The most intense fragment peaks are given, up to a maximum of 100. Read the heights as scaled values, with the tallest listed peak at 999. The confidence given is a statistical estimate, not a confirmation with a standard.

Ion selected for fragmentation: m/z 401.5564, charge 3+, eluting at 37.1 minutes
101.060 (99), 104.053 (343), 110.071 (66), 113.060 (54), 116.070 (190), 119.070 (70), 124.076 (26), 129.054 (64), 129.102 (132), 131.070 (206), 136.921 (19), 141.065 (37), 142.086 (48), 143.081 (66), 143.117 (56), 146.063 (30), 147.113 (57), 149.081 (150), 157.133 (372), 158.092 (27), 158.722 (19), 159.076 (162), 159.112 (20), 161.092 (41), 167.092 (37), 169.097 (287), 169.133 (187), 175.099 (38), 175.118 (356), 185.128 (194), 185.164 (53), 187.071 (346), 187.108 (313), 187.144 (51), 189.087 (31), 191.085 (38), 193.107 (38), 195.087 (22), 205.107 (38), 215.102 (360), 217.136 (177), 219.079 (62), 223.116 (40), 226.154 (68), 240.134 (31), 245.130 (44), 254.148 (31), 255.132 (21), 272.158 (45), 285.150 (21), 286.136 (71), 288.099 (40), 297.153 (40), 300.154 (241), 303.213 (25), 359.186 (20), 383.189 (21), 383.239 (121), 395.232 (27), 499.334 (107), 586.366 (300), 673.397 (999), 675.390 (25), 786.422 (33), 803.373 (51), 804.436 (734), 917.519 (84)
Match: VDALMSSVPKR
Chance of being right: 99%
Calculated mass: 1201.6489 Da | Precursor mass error: -1.3 ppm | Protein match: UDP-glucose:glycoprotein glucosyltransferase 2 (UGGT2, Q9NYU1) | Species: Homo sapiens | Residues whose order the peaks leave open: V1-D2, V8-P9
Fragment assignments:
y6: 673.397
y7: 804.436
int AL-CO: 157.133
b2: 215.102
y1: 175.118
int DA: 187.071
Imm-M: 104.053
a2: 187.108
y5: 586.366
int DAL: 300.154
int AL: 185.128
int LM-CO: 217.136
int DA-CO: 159.076
y3-NH3: 383.239
y4: 499.334
y8: 917.519
b3: 286.136
int PK: 226.154
int MS: 219.079
int LM: 245.130
int MS-CO: 191.085
y7-H2O: 786.422
y1-NH3: 158.092
y2: 303.213

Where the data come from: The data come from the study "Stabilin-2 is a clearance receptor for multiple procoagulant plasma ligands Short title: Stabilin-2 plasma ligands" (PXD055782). Species sampled: Homo sapiens. Experimental condition: material: cultured cells incubated with human plasma; treatment: human plasma and biotin (TurboID proximity labeling); extract: streptavidin pull-down of biotinylated proteins. The digest was prepared with trypsin. MS instrument: Q Exactive | fragmentation: HCD.